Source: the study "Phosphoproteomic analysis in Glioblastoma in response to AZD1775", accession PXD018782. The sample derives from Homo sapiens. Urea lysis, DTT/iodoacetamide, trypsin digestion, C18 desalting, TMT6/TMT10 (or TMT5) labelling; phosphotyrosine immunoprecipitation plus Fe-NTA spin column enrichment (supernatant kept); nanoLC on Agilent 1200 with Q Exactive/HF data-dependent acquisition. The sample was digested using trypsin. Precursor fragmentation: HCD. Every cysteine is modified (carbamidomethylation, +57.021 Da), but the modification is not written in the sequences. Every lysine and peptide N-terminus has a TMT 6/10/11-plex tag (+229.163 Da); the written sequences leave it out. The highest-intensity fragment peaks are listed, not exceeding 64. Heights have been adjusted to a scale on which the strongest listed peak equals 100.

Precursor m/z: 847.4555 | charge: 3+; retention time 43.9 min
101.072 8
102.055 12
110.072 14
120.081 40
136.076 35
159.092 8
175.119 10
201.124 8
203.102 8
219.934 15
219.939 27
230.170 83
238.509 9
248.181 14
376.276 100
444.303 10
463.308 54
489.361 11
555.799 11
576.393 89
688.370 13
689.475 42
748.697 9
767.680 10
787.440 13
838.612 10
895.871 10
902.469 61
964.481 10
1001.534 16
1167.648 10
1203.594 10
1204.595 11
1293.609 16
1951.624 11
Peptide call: LTEDVDVSDEAGLDYLLSK
Probability correct: 0.99
Alternatives: n/a
Mods: only the fixed ones
Monoisotopic mass: 2539.3311 Da
Intensity explained: 68%
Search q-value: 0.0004
Protein: Synemin (SYNM, O15061)
Residues: 692-710
Protein's organism: Homo sapiens
Neutral mass: 2539.345 Da
Matched peaks: 376.276 = y1; 463.308 = y2; 576.393 = y3; 689.475 = y4; 444.303 = b2; 688.370 = b4; 787.440 = b5; 902.469 = b6; 1001.534 = b7; 1203.594 = b9; 201.124 = LS internal; 102.055 = E immonium; 136.076 = Y immonium; 230.170 = whole tag; 1204.595 = b9 13C